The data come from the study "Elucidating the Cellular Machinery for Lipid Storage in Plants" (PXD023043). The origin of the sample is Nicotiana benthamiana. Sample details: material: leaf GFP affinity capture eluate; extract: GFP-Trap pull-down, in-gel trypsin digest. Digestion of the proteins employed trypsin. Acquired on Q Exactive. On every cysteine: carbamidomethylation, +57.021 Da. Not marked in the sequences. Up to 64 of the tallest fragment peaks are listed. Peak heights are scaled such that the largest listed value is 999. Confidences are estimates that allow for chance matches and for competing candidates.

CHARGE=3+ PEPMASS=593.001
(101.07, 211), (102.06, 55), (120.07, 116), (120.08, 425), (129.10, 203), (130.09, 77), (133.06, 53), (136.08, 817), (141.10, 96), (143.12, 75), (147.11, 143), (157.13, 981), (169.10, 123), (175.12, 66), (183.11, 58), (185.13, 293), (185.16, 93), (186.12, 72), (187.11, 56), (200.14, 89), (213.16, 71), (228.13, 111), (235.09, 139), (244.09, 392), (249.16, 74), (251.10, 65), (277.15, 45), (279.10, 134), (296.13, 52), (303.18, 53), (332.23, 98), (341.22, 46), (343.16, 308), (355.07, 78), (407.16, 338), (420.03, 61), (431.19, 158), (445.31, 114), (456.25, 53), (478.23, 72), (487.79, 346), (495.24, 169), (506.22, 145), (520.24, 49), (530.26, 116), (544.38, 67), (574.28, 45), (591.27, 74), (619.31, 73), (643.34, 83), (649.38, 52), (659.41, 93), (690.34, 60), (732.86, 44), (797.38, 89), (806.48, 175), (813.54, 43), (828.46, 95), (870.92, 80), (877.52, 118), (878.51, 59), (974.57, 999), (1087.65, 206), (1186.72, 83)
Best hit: ALYDQVLPAFDVLGKK
Probability: 0.99
Mods: none
Calculated monoisotopic mass: 1775.9822 Da
Bonds covered: 11 of 15
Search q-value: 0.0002
From protein: Glyoxylate/succinic semialdehyde reductase 1 (LOC104217511, A0A1U7VVX0)
Observed mass: 1775.981 Da
Residues the ladder does not order: A1-L2, Y3-Q5, G14-K15
Peak assignments: {"147.11": "y1", "332.23": "y3", "445.31": "y4", "544.38": "y5", "659.41": "y6", "806.48": "y7", "877.52": "y8", "974.57": "y9", "487.79": "y9^2+", "1087.65": "y10", "1186.72": "y11", "185.13": "b2", "591.27": "b5", "690.34": "b6", "129.10": "y1-H2O", "130.09": "y1-NH3", "649.38": "y12-NH3^2+", "157.13": "a2", "141.10": "int(PA-CO)", "169.10": "int(PA)", "185.16": "int(VL-CO)", "186.12": "int(GK)", "200.14": "int(QV-CO)", "213.16": "int(VL)", "228.13": "int(QV)", "244.09": "int(DQ)", "249.16": "int(LY-CO)", "251.10": "int(YD-CO)", "277.15": "int(LY)", "279.10": "int(YD)", "341.22": "int(QVL)", "343.16": "int(DQV)", "407.16": "int(YDQ)", "431.19": "int(PAFD)", "456.25": "int(DQVL)", "506.22": "int(YDQV)", "520.24": "int(LYDQ)", "530.26": "int(PAFDV)", "643.34": "int(PAFDVL)", "101.07": "Q immonium", "120.08": "F immonium", "136.08": "Y immonium"}